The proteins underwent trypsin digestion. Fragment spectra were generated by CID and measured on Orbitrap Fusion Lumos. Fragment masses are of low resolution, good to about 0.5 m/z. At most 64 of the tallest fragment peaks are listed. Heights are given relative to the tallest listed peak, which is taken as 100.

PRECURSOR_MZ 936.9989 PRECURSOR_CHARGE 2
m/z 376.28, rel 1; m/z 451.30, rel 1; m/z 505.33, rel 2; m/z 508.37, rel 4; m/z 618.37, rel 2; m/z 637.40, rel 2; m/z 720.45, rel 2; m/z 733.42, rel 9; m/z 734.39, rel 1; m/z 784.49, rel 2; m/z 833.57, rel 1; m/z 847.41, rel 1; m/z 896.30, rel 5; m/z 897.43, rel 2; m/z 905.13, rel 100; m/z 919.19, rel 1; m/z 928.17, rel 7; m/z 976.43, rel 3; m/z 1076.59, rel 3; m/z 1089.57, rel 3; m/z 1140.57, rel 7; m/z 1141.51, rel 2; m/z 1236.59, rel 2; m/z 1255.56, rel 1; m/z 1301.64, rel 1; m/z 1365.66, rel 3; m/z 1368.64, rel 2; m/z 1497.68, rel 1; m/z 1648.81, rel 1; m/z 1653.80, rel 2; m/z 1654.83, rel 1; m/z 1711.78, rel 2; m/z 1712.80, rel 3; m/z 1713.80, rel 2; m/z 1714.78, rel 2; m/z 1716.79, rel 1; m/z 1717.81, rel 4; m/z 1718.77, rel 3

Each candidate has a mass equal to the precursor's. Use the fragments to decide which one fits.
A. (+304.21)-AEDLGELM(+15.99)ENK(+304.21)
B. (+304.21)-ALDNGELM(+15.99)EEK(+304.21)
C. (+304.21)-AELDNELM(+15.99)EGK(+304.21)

C = (+304.21)-AELDNELM(+15.99)EGK(+304.21). Matched b and y ions by option: 8 for A, 3 for B and 18 for C.

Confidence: almost certain
Fragment assignments: 376.28 b1, 451.30 y1, 505.33 b2, 508.37 y2, 618.37 b3, 637.40 y3, 733.42 b4, 734.39 b4 isotope, 784.49 y4, 847.41 b5, 928.17 precursor-H2O(2+), 976.43 b6, 1089.57 b7, 1140.57 y7, 1141.51 y7 isotope, 1236.59 b8, 1365.66 b9